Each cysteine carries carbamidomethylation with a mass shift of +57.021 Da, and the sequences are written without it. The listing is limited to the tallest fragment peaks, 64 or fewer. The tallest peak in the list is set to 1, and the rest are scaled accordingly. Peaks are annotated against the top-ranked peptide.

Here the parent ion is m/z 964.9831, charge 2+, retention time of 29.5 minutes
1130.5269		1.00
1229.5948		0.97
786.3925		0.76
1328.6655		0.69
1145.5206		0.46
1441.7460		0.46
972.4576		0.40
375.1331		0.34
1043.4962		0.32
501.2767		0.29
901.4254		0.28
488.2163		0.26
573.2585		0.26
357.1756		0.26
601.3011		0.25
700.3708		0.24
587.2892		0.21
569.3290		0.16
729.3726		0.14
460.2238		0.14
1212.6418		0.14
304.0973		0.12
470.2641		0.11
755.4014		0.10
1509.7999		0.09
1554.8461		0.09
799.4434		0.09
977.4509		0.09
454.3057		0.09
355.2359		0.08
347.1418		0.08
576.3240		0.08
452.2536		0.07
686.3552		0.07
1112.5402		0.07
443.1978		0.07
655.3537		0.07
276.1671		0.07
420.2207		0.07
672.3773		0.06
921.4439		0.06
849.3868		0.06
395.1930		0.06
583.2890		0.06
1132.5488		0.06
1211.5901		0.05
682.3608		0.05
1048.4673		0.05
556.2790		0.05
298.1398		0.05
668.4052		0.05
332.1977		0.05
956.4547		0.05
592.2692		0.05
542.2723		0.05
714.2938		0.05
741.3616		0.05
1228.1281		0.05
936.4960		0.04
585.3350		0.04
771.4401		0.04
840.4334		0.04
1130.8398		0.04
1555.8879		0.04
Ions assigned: 1130.5269 (y11), 1229.5948 (y12), 786.3925 (y7), 1328.6655 (y13), 1441.7460 (y14), 972.4576 (y9), 375.1331 (b4), 1043.4962 (y10), 501.2767 (y4), 901.4254 (y8), 488.2163 (b5), 357.1756 (internal DGAI), 601.3011 (b6), 700.3708 (b7), 729.3726 (y6), 460.2238 (a5), 304.0973 (b3), 1554.8461 (y15), 799.4434 (b8), 355.2359 (internal GAIL), 347.1418 (a4), 276.1671 (y2), 672.3773 (a7), 583.2890 (b6-H2O), 1211.5901 (y12-H2O), 682.3608 (b7-H2O), 771.4401 (a8)
First choice: MDGAILVVSAADGPMPQTR (very strong)
Mods: none | Formula: C81H137N23O27S2 | Theoretical neutral mass: 1927.9496 Da | Precursor mass error: +1.1 ppm | Bonds covered: 13 of 18 | Precursor neutral mass: 1927.952 Da | Termini: one end was not made by the enzyme

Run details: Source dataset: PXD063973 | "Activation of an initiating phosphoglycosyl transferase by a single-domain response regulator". Taxonomy: Myxococcus xanthus DK 1622. Sample conditions: strain: DK1622 background; material: cells. enzyme=trypsin. Instrument: Orbitrap Exploris 480; fragmentation: HCD.